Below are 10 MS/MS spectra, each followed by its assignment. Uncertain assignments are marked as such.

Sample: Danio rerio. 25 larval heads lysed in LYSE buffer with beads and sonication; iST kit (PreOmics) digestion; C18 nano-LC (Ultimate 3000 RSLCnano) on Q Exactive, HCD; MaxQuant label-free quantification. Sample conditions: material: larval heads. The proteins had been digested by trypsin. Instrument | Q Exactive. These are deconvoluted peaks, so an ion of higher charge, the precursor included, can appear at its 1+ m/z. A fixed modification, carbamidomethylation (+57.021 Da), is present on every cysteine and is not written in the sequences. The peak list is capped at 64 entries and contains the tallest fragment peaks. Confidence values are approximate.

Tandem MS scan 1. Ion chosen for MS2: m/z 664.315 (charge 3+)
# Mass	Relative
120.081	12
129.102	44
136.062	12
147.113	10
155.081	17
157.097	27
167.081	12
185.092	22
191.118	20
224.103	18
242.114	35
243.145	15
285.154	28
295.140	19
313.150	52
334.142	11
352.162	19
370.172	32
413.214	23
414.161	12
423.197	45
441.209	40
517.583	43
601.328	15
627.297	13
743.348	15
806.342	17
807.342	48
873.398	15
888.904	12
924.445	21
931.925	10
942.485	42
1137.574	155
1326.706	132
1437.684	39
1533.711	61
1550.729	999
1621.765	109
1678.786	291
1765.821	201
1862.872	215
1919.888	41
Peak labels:
155.081 → int GP
157.097 → int PS-CO
167.081 → int PS-H2O
185.092 → int PS
224.103 → int GPS-H2O
242.114 → int GPS
285.154 → a4
295.140 → b4-H2O
313.150 → b4
352.162 → b5-H2O
370.172 → b5
413.214 → a6
414.161 → int P[Oxidation]GQD
423.197 → b6-H2O
441.209 → b6
924.445 → y10
1137.574 → y12
1437.684 → y15
1533.711 → y16-NH3
1550.729 → y16
1621.765 → y17
1678.786 → y18
1765.821 → y19
1862.872 → y20
1919.888 → y21
What it could be:
  AGPSGAP[Oxidation]GQDGRP[Oxidation]GPP[Oxidation]GPAGSR (30%)

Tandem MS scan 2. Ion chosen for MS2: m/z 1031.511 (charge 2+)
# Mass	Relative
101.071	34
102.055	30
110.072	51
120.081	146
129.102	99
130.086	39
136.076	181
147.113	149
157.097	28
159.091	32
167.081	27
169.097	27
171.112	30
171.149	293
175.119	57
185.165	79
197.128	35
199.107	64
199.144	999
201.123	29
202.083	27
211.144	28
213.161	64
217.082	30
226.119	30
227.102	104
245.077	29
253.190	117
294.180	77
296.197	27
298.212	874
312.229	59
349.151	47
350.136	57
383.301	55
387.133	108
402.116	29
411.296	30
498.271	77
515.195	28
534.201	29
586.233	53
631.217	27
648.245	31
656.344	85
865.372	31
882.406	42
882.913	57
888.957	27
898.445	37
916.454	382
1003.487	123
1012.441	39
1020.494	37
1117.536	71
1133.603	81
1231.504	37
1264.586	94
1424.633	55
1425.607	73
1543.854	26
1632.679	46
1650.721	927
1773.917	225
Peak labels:
102.055 → imm(E)
120.081 → imm(F)
129.102 → y1-H2O
130.086 → y1-NH3
136.076 → imm(Y)
147.113 → y1
171.149 → a2
185.165 → int VL-CO
199.107 → int PE-CO
199.144 → b2
202.083 → int NS
211.144 → int LP
213.161 → int VL
227.102 → int PE
294.180 → y2
298.212 → b3
312.229 → int VVL
349.151 → int FNS
383.301 → a4
387.133 → int PEC
411.296 → b4
498.271 → y4
534.201 → int PECF
648.245 → int PECFN
656.344 → y6
882.406 → y15++
882.913 → y15++ isotope
898.445 → y8-H2O
916.454 → y8
1003.487 → y9
1117.536 → y10
1264.586 → y11
1424.633 → y12
1650.721 → y14
What it could be:
  VVVLPECFNSPYGTGFFK picked at isotope +1 (99%)
Formula: C98H141N21O26S; Calculated mass: 2060.0077 Da; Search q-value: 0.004

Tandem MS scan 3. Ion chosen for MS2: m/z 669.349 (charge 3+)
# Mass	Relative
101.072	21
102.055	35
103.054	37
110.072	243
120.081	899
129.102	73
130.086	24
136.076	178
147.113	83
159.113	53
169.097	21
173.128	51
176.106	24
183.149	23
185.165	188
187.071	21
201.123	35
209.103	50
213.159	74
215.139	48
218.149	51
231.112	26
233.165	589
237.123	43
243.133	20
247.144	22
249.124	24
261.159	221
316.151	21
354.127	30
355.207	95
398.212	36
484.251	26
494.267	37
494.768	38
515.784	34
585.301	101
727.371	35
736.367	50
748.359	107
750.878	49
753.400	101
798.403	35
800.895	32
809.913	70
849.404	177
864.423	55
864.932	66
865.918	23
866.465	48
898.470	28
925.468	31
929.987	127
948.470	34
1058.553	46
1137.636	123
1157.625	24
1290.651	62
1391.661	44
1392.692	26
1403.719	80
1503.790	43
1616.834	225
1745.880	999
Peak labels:
101.072 → imm(Q)
102.055 → imm(E)
110.072 → imm(H)
120.081 → imm(F)
129.102 → y1-H2O
130.086 → y1-NH3
147.113 → y1
159.113 → y3++
173.128 → int LS-CO
201.123 → int LS
231.112 → int FT-H2O
233.165 → a2
247.144 → int VF
249.124 → int FT
261.159 → b2
494.267 → y9++
494.768 → y9++ isotope
849.404 → b7
864.932 → y16-NH3++
929.987 → y17++
948.470 → b8
1058.553 → y10
1157.625 → y11
1745.880 → y16
What it could be:
  FLSQ[Deamidated]PFQVAEVFTGHLGK (25%)
  FLSQPFQ[Deamidated]VAEVFTGHLGK (15%)
Same sequence; the site is what is uncertain.

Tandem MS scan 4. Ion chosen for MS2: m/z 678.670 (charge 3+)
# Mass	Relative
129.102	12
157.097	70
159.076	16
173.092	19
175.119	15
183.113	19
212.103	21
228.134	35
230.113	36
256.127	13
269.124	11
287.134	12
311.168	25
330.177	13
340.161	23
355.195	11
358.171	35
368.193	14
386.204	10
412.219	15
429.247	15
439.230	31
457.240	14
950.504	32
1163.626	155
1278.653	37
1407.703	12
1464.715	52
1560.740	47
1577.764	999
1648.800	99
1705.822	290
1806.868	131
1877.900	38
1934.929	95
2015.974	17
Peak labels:
129.102 → a2
157.097 → b2
159.076 → int TG
173.092 → int AT
175.119 → y1
212.103 → int GAT-H2O
228.134 → b3
230.113 → int GAT
287.134 → int GATG
311.168 → b4-H2O
368.193 → b5-H2O
386.204 → b5
429.247 → a6
439.230 → b6-H2O
457.240 → b6
950.504 → y10
1163.626 → y12
1278.653 → y13
1407.703 → y14
1464.715 → y15
1560.740 → y16-NH3
1577.764 → y16
1648.800 → y17
1705.822 → y18
1806.868 → y19
1877.900 → y20
1934.929 → y21
What it could be:
  VGATGAP[Oxidation]GEDGRP[Oxidation]GPP[Oxidation]GPLGAR (60%)

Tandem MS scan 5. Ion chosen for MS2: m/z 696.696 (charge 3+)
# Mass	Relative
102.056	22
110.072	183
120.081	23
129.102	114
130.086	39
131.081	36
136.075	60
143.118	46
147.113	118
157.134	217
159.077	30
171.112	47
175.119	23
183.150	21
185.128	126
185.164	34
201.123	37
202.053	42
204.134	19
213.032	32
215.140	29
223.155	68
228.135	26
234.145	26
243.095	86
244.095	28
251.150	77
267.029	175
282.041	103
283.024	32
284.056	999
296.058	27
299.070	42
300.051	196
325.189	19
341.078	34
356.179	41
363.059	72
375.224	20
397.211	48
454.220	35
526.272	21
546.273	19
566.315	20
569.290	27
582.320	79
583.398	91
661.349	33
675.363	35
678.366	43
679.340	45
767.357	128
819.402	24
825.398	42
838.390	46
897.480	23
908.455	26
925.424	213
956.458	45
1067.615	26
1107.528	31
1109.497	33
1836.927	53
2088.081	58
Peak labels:
102.056 → imm(E)
110.072 → imm(H)
129.102 → y1-H2O
130.086 → y1-NH3
147.113 → y1
223.155 → a2
251.150 → b2
566.315 → y9++
819.402 → b7
956.458 → b8
1067.615 → y9-CH4SO
1836.927 → y15
What it could be:
  HLEINPDHPIM[Oxidation]ETLRQK picked at isotope +1 (40%)

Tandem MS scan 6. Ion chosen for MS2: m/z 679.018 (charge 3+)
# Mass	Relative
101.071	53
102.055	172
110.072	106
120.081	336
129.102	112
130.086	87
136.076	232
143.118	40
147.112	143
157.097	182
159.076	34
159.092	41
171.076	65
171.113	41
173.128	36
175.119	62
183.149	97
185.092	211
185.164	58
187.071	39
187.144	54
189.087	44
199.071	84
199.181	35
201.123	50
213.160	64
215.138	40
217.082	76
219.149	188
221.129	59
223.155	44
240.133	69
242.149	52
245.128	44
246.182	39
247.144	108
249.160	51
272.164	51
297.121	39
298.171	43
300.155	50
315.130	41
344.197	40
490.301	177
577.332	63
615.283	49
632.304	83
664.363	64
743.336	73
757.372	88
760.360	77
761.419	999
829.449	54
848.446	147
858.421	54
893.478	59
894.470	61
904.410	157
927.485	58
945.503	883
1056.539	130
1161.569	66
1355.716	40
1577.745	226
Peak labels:
102.055 → imm(E)
120.081 → imm(F)
129.102 → y1-H2O
130.086 → y1-NH3
143.118 → int GI-CO
147.112 → y1
157.097 → int PS-CO
171.113 → int GI
173.128 → int IS-CO
185.092 → int PS
189.087 → int SE-CO
199.071 → int SE-H2O
201.123 → int IS
217.082 → int SE
219.149 → a2
242.149 → int AGI
245.128 → int PF
246.182 → y2
247.144 → b2
297.121 → int AEN-H2O
315.130 → int AEN
344.197 → int PFV
490.301 → y4
577.332 → y5
615.283 → b6-NH3
632.304 → b6
664.363 → y6
743.336 → b8-NH3
760.360 → b8
761.419 → y7
848.446 → y8
927.485 → y9-H2O
945.503 → y9
1056.539 → y10-H2O
1161.569 → y11
What it could be:
  VFAENAAGISEPSPSSPFVK picked at isotope +1 (90%)
Formula: C92H140N22O30; Calculated mass: 2033.0106 Da; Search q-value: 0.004

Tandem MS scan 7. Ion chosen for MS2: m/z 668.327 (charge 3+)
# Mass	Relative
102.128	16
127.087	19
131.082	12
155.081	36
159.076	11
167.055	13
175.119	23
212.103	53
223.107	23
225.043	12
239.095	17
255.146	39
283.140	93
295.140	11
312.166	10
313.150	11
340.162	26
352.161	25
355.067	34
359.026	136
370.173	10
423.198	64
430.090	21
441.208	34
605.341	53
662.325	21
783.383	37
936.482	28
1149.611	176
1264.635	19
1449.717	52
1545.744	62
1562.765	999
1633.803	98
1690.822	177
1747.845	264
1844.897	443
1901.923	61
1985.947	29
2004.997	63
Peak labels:
127.087 → int GP-CO
131.082 → a2
155.081 → int GP
159.076 → b2
175.119 → y1
212.103 → int GPG
283.140 → int PGGA
295.140 → b4-H2O
313.150 → b4
352.161 → b5-H2O
370.173 → b5
423.198 → b6-H2O
441.208 → b6
662.325 → parent-H2O+++
936.482 → y10
1149.611 → y12
1264.635 → y13
1449.717 → y15
1545.744 → y16-NH3
1562.765 → y16
1633.803 → y17
1690.822 → y18
1747.845 → y19
1844.897 → y20
1901.923 → y21
What it could be:
  TGPGGAP[Oxidation]GQDGRP[Oxidation]GPP[Oxidation]GPVGAR (60%)

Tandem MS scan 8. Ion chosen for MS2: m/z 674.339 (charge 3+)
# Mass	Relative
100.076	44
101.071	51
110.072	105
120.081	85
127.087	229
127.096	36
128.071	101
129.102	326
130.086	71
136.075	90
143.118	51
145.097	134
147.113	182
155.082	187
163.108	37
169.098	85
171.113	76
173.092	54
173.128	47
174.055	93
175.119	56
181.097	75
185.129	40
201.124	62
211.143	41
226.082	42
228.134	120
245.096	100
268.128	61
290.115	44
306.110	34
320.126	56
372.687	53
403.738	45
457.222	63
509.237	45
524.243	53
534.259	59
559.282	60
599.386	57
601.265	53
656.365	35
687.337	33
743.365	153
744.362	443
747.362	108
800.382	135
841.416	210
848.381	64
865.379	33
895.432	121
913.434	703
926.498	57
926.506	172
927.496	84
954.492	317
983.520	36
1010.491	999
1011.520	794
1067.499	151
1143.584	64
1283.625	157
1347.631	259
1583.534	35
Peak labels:
127.087 → int GP-CO
129.102 → y1-H2O
130.086 → y1-NH3
143.118 → int GL-CO
147.113 → y1
155.082 → int GP
171.113 → int GL
201.124 → y2-NH3
211.143 → int PI
268.128 → int GPP[Oxidation]
372.687 → b8++
457.222 → y10++
509.237 → int PP[Oxidation]GPSG
534.259 → y12++
559.282 → y6
687.337 → b7
743.365 → y8
744.362 → b8
800.382 → y9
841.416 → b9
895.432 → y10-H2O
913.434 → y10
926.506 → a10
954.492 → b10
983.520 → a11
1010.491 → y11
1011.520 → b11
1067.499 → y12
What it could be:
  DGSRGLTGPIGPP[Oxidation]GPSGP[Oxidation]NGAK (40%)

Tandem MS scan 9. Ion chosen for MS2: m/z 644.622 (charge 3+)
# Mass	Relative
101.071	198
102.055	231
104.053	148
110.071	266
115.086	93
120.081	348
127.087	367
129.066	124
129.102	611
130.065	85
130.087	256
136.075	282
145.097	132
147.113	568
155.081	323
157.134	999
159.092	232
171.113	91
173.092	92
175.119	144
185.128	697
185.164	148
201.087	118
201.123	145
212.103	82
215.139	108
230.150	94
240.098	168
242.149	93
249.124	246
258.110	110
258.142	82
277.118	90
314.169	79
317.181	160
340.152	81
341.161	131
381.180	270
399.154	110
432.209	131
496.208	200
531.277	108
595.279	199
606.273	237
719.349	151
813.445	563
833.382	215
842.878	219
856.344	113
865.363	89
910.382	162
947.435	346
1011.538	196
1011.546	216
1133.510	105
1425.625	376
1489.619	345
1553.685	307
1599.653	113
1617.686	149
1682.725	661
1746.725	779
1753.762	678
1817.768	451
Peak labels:
101.071 → imm(Q)
102.055 → imm(E)
104.053 → imm(M)
129.102 → y1-H2O
130.087 → y1-NH3
136.075 → imm(Y)
147.113 → y1
157.134 → a2
185.128 → b2
230.150 → y2-CH4SO
277.118 → y2-NH3
314.169 → b3
317.181 → y3-CH4SO
381.180 → y3
432.209 → y4-CH4SO
496.208 → y4
531.277 → y5-CH4SO
595.279 → y5
865.363 → y14-NH3++
1425.625 → y12-CH4SO
1489.619 → y12
1553.685 → y13-CH4SO
1617.686 → y13
1682.725 → y14-CH4SO
1746.725 → y14
1753.762 → y15-CH4SO
1817.768 → y15
What it could be:
  LAEQAERYDEMVDSM[Oxidation]K picked at isotope +1 (99%)
Formula: C79H127N21O31S2; Calculated mass: 1929.8448 Da; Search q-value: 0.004

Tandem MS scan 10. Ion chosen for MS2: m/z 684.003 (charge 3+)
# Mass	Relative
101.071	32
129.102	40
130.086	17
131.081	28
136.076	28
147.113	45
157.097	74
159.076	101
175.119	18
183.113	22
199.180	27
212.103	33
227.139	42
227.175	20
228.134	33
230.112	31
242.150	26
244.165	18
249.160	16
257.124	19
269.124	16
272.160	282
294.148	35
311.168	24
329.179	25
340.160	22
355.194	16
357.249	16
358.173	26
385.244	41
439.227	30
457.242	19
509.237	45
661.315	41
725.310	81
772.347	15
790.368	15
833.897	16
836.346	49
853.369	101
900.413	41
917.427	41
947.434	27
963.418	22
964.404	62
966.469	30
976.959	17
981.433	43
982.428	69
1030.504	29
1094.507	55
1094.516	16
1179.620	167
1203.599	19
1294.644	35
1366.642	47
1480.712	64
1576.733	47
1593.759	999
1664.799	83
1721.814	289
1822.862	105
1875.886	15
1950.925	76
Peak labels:
129.102 → a2
131.081 → int TG-CO
157.097 → b2
159.076 → int TG
175.119 → y1
212.103 → int GAT-H2O
228.134 → b3
230.112 → int GAT
242.150 → int LGA
311.168 → b4-H2O
329.179 → b4
439.227 → b6-H2O
457.242 → b6
853.369 → b10-H2O
1179.620 → y12
1294.644 → y13
1480.712 → y15
1576.733 → y16-NH3
1593.759 → y16
1664.799 → y17
1721.814 → y18
1822.862 → y19
1875.886 → b21
1950.925 → y21
What it could be:
  VGATGAP[Oxidation]GEDGRP[Oxidation]GP[Oxidation]P[Oxidation]GPLGAR (20%)
  VGATGAP[Oxidation]GEDGRP[Oxidation]GPP[Oxidation]GP[Oxidation]LGAR (20%)
Same sequence; the site is what is uncertain.